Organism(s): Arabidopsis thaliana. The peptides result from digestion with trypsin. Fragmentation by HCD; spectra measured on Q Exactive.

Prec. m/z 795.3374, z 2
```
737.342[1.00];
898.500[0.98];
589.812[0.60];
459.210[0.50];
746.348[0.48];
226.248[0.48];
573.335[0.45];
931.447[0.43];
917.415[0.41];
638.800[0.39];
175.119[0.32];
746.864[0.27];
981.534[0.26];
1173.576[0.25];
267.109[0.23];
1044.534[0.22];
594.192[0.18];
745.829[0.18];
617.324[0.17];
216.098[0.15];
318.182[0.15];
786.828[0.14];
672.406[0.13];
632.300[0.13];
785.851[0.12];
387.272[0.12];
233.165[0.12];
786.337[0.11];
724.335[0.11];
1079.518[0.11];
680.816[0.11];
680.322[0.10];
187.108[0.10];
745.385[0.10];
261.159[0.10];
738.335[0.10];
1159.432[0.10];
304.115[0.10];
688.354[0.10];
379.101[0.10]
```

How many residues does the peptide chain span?
A total of 13 residues.

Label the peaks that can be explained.
175.119 (y1 +R) | 387.272 (y3 +LV) | 573.335 (y5 +GE) | 672.406 (y6 +V) | 898.500 (y8 +PE) | 1079.518 (y9 +T(ph)) | 216.098 (b2 +NT) | 981.534 (y9-H3PO4) | 638.800 (y11-H3PO4++) | 594.192 (b5-H3PO4) | 746.348 (prec-H3PO4++) | 786.337 (prec-H2O++) | 786.828 (prec-NH3++)

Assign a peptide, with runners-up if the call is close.
NTS(ph)QT(ph)PEVGELVR
Estimated probability: 98%

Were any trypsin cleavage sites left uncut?
Count: 0.

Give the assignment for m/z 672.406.
Ion y6 is the peak at m/z 672.406: the last 6 residues (VGELVR), charge 1+.

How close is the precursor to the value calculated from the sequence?
m/z (calc) = 795.3340; error = +4.2 ppm.

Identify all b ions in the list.
b2.